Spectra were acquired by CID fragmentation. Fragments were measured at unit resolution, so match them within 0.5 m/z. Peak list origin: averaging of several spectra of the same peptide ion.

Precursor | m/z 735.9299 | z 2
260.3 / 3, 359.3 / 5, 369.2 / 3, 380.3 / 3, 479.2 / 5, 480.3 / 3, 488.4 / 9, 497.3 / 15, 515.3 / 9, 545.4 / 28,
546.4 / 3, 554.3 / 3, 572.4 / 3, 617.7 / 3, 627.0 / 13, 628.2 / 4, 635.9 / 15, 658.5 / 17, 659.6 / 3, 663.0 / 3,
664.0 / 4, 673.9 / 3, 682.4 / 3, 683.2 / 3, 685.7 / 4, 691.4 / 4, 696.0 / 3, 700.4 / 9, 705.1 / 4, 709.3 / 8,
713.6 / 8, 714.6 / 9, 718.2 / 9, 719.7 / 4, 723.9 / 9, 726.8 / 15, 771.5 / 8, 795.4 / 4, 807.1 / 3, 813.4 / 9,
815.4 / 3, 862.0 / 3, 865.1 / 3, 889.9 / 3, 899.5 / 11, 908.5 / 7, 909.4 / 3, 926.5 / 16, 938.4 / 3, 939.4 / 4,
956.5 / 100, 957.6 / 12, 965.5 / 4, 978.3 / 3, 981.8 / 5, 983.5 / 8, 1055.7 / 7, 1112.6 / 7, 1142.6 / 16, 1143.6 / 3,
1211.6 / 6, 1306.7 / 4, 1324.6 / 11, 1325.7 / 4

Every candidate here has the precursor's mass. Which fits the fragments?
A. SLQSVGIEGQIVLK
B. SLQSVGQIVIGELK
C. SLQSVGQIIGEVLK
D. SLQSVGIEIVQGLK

SLQSVGQIIGEVLK, option C.

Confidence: 99%
Matched peaks: 260.3: y2, 359.3: y3, 488.4: y4, 497.3: b5-H2O, 515.3: b5, 545.4: y5, 546.4: y5 13C, 554.3: b6-H2O, 572.4: b6, 627.0: y12-H2O++, 635.9: y12++, 658.5: y6, 659.6: y6 13C, 682.4: b7-H2O, 700.4: b7, 726.8: parent-H2O++, 771.5: y7, 795.4: b8-H2O, 813.4: b8, 899.5: y8, 908.5: b9-H2O, 926.5: b9, 956.5: y9, 957.6: y9 13C, 965.5: b10-H2O, 983.5: b10, 1055.7: y10, 1112.6: b11, 1142.6: y11, 1143.6: y11 13C, 1211.6: b12, 1306.7: b13-H2O, 1324.6: b13, 1325.7: b13 13C